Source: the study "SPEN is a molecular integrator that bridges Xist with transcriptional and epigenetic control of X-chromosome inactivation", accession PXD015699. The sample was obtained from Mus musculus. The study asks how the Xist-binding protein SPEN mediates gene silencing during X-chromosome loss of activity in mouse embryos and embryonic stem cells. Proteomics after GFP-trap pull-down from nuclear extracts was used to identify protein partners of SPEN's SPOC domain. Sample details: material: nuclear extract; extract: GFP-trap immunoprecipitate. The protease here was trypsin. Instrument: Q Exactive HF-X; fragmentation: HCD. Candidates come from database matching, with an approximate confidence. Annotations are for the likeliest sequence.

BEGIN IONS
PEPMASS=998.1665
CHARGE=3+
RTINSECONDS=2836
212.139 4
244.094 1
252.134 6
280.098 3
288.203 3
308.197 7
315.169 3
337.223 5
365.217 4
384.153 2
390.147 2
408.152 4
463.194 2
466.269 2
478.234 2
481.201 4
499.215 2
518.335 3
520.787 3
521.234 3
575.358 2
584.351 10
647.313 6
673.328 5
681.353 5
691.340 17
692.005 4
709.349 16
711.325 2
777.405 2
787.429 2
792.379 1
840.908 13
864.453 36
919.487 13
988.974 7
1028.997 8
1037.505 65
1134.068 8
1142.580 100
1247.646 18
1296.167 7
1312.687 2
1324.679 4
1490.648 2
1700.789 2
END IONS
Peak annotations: {"b3": 244.09, "GPP internal": 252.13, "PPL internal": 308.20, "GPPL internal": 365.22, "b5-H2O": 384.15, "b6-H2O": 481.20, "b6": 499.22, "PPLPL internal": 518.34, "y10²⁺": 520.79, "y5": 584.35, "a8": 681.35, "b8-H2O": 691.34, "b8": 709.35, "y17²⁺": 792.38, "y18²⁺": 840.91, "b10": 919.49, "y21²⁺": 988.97, "y22-NH3²⁺": 1029.00, "y22²⁺": 1037.51, "y24-NH3²⁺": 1134.07, "y24²⁺": 1142.58, "y26²⁺": 1247.65, "y27²⁺": 1296.17, "b14": 1312.69, "y28²⁺": 1324.68}
Putative peptide: GEGTGPPLPLPPAQPGAEGGGDRGAGDRPSPK
ID confidence: 90%
Molecular formula: C127H202N40O44; Precursor mass error: -0.7 ppm; Intensity explained: 77%; Cleavages seen: 11 of 31; Source protein: ATPase family AAA domain-containing protein 3A (Atad3a, Q925I1)